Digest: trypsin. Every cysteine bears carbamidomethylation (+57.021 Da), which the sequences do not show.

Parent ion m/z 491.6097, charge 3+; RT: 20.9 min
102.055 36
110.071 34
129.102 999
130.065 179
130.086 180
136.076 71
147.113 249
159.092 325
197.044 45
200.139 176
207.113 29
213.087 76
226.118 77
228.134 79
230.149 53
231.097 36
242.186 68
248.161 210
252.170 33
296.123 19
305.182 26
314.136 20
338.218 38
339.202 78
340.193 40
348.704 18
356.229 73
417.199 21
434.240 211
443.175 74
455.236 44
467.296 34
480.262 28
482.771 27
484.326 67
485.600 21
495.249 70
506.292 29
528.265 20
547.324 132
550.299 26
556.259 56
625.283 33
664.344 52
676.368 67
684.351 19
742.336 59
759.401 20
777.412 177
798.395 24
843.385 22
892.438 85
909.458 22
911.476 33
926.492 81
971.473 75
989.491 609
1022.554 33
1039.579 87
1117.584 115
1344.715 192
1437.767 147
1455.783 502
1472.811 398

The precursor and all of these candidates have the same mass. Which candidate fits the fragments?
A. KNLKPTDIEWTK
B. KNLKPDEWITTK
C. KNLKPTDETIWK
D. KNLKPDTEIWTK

D
Matches among the b and y ions: 12 for A, 11 for B, 11 for C and 16 for D.

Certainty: very high, 99%
Matched peaks:
| m/z | ion |
|---|---|
| 102.055 | imm E |
| 129.102 | y1-H2O |
| 130.086 | y1-NH3 |
| 147.113 | y1 |
| 159.092 | imm W |
| 200.139 | internal NL-CO |
| 213.087 | internal PD |
| 226.118 | b2-NH3 |
| 228.134 | internal NL |
| 230.149 | y2-H2O |
| 231.097 | internal TE |
| 242.186 | internal LK |
| 248.161 | y2 |
| 296.123 | internal PDT-H2O |
| 314.136 | internal PDT |
| 338.218 | b3-H2O |
| 339.202 | b3-NH3 |
| 340.193 | b6-NH3++ |
| 348.704 | b6++ |
| 356.229 | b3 |
| 434.240 | y3 |
| 443.175 | internal PDTE |
| 455.236 | b8-NH3++ |
| 467.296 | b4-NH3 |
| 484.326 | b4 |
| 485.600 | precursor-H2O+++ |
| 495.249 | y8++ |
| 547.324 | y4 |
| 550.299 | y9-H2O++ |
| 556.259 | internal PDTEI |
| 664.344 | y11-NH3++ |
| 676.368 | y5 |
| 742.336 | internal PDTEIW |
| 759.401 | y6-H2O |
| 777.412 | y6 |
| 892.438 | y7 |
| 909.458 | b8-NH3 |
| 926.492 | b8 |
| 971.473 | y8-H2O |
| 989.491 | y8 |
| 1022.554 | b9-NH3 |
| 1039.579 | b9 |
| 1117.584 | y9 |
| 1344.715 | y11 |
| 1472.811 | precursor |